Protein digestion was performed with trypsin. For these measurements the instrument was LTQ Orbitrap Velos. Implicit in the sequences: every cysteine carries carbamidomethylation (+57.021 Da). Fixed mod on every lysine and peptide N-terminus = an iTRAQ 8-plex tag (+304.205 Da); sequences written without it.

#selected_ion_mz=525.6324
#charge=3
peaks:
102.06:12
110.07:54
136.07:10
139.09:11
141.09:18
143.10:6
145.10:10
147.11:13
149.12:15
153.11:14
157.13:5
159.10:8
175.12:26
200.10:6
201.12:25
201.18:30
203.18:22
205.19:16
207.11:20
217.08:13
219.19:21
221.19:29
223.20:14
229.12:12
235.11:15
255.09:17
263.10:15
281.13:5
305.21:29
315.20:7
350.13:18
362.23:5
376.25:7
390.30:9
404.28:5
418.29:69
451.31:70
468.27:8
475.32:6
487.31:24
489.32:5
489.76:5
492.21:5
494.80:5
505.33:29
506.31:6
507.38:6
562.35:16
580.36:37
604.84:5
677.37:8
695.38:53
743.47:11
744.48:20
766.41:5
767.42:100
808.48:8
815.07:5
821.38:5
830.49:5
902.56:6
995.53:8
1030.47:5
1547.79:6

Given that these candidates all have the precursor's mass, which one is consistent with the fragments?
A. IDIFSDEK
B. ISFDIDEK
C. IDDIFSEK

B
b and y ions with a match: 5 for A, 7 for B and 4 for C.

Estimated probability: 0.99
Ions assigned: b4 (767.42); y1 (451.31); b1 (418.29); y3 (695.38); y2 (580.36); b2 (505.33); b2-H2O (487.31); internal SFD (350.13); y2-H2O (562.35); imm(E) (102.06); a1 (390.30); b6 (995.53); y3-H2O (677.37)